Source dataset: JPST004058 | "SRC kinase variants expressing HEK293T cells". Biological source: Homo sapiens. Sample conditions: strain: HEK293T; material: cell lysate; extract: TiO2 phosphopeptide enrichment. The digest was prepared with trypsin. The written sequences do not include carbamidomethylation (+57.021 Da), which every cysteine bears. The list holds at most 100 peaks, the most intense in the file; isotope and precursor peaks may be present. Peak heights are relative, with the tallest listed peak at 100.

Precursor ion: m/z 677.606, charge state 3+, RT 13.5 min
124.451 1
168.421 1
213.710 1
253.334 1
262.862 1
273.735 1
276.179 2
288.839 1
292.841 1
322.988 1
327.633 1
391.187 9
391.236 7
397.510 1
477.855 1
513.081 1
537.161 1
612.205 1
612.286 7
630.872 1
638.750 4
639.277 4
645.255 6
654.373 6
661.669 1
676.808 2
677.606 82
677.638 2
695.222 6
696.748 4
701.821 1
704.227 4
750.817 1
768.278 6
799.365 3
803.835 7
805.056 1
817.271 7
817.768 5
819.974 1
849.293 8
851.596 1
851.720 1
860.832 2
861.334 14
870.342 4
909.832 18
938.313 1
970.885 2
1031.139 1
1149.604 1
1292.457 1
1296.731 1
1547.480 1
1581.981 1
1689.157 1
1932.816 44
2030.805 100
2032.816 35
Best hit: VIGKGS[Phospho]EKS[Phospho]DDNSYDEK
Posterior probability: 0.85
PTMs: phosphorylation on S6 and phosphorylation on S9 | Molecular formula: C77H125N21O39P2 | Explained intensity: 58% | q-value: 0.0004 | Observed mass: 2029.796 Da
Assignments:
mz,ion
2030.805,prec
677.606,prec^3+
909.832,y15^2+
391.187,y3
391.236,b8-98^2+
817.271,y13^2+
768.278,y13-98^2+
817.768,y13^2+ isotope
696.748,y11-17^2+
870.342,y7
638.750,b11^2+
860.832,y15-98^2+